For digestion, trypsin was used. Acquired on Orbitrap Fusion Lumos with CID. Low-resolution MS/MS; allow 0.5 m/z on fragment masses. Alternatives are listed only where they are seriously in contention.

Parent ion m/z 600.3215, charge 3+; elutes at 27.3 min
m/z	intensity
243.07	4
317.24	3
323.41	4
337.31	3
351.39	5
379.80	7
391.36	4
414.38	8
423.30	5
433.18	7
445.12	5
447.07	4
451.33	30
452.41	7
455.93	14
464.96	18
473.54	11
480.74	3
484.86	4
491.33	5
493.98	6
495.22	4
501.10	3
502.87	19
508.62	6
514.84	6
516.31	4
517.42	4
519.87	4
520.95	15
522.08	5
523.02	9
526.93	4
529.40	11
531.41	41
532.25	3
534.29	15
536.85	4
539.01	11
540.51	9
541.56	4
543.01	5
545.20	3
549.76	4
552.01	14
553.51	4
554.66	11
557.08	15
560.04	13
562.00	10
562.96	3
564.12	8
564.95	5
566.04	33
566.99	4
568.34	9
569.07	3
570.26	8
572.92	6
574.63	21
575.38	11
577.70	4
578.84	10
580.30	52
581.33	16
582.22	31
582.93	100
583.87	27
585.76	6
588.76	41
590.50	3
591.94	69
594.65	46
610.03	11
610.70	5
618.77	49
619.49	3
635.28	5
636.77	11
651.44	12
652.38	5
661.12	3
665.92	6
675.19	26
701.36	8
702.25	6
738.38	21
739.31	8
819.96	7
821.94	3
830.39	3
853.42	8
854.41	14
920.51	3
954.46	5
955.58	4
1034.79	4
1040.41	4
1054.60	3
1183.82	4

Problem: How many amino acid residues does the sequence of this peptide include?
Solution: 12 residues in total.

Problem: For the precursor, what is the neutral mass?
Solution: The value is 1797.943 Da, the product of (m/z − 1.00728) and 3.

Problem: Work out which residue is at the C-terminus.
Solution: K (lysine).

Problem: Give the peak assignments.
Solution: 580.30 (y2), 594.65 (prec-H2O 3+), 531.41 (b8 2+), 566.04 (b9-H2O 2+), 451.33 (y1), 675.19 (b11 2+), 738.38 (y4), 574.63 (b9 2+), 464.96 (b7-H2O 2+), 581.33 (y2 13C), 651.44 (y3), 473.54 (b7 2+), 529.40 (b2), 853.42 (y5), 414.38 (b6-H2O 2+), 739.31 (y4 13C), 701.36 (b4), 452.41 (y1 13C), 423.30 (b6 2+), 954.46 (y6), 652.38 (y3 13C), 549.76 (y8 2+)

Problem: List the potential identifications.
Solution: [+304.2071]-SHTAGSTDSAEK[+304.2071] (99%)

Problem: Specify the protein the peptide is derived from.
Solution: Otopetrin-like a, isoform A (OtopLa, Q9W4A6), residues 27 to 38.

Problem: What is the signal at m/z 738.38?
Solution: m/z: 738.38 | Ion: y4 | Description: the last 4 residues (SAEK), charge 1+